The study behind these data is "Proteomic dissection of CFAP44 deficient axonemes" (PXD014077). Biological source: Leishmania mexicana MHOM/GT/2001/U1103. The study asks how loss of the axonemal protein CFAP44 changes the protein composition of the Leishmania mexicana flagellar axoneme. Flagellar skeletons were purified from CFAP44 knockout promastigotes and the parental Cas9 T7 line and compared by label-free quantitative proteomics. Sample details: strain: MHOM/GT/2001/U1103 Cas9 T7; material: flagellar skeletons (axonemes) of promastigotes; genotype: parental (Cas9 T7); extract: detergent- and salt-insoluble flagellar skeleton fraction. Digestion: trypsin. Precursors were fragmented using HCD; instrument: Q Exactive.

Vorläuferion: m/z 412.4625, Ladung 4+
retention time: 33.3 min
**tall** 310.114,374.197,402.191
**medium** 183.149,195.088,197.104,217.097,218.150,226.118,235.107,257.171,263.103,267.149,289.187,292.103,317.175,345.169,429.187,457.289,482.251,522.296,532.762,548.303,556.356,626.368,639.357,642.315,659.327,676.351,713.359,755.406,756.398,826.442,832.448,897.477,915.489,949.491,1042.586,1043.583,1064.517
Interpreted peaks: y2 +AK at 218.15, y3 +A at 289.19, y9 at 1043.58, y9^2 at 522.30, a2 at 267.15
Possible identities:
1. FFDGHLVRQEEAAK (confidence 0.60)